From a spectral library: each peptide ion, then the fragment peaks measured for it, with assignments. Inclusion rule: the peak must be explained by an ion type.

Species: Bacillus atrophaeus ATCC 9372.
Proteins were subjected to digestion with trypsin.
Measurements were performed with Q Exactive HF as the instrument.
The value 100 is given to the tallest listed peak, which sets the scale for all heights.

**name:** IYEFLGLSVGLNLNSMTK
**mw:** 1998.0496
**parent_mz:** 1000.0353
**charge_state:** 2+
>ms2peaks
- '147.113','10' y1
- '248.160','10' y2
- '249.160','36' a2
- '261.160','11' int. FL
- '277.118','13' int. EF
- '277.155','46' b2
- '293.112','31' int. YE
- '318.183','11' int. FLG
- '372.191','10' int. EFL-H2O
- '379.203','8' y3
- '390.202','13' int. EFL
- '406.196','46' b3
- '429.208','9' int. NLNS
- '440.180','35' int. YEF
- '466.232','14' y4
- '525.269','14' a4
- '553.267','32' b4
- '580.268','21' y5
- '693.359','17' y6
- '723.366','15' b6
- '807.406','27' y7
- '920.484','22' y8
- '960.484','10' y9-NH3
- '977.506','91' y9
- '1076.572','41' y10
- '1146.573','14' y11-NH3
- '1163.609','97' y11
- '1276.677','18' y12
- '1316.706','9' y13-NH3
- '1333.716','100' y13
- '1446.775','27' y14
- '1593.844','12' y15
Reliability: 0.99